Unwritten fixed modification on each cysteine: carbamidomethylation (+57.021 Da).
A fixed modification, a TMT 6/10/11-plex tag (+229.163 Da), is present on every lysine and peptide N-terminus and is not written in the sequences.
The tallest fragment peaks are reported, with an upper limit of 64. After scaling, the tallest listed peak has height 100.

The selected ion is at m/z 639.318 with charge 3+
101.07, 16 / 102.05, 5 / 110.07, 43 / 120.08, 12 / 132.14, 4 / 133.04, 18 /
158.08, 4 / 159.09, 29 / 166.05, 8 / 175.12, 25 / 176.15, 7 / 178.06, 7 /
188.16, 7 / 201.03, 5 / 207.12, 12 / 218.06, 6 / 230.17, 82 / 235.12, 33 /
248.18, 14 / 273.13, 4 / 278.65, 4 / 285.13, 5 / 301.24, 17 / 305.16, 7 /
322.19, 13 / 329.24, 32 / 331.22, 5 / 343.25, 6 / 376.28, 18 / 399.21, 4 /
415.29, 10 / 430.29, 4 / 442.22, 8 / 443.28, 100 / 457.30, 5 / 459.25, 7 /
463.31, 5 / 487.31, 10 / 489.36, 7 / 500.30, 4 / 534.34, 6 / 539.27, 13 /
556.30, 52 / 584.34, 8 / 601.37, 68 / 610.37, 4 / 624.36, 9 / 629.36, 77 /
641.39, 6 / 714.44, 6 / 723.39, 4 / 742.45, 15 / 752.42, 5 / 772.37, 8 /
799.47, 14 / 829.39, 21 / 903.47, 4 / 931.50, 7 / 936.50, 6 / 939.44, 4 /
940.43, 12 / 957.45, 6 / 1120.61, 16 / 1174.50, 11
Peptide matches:
  VNWIGCQGSEPHFR (confidence 0.99)
Mods: only the fixed ones; Calculated monoisotopic mass: 1914.9362 Da; Explained intensity: 78%; Bonds covered: 12 of 13; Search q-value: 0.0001; Taxon: Homo sapiens; Precursor neutral mass: 1914.932 Da; Order not shown by the fragments: S9-E10
Fragment ions:
ion	m/z
y(1)	175.12
y(2)	322.19
y(3)	459.25
y(4)	556.30
y(4)++	278.65
y(6)	772.37
y(7)	829.39
y(8)	957.45
y(10)	1174.50
b(1)	329.24
b(2)	443.28
b(3)	629.36
b(4)	742.45
b(5)	799.47
y(2)-NH3	305.16
y(3)-NH3	442.22
y(4)-NH3	539.27
y(8)-H2O	939.44
y(8)-NH3	940.43
a(1)	301.24
a(2)	415.29
a(3)	601.37
int. PH-CO	207.12
int. GC	218.06
int. PH	235.12
int. HF	285.13
imm. Q	101.07
imm. H	110.07
imm. F	120.08
imm. C(cam)	133.04
imm. W	159.09
cleaved tag	230.17

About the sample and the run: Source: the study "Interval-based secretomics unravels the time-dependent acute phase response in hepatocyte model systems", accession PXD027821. Taxon: Homo sapiens. The sample: material: secretome (cell culture supernatant). enzyme=trypsin. Measurements were performed with Q Exactive as the instrument.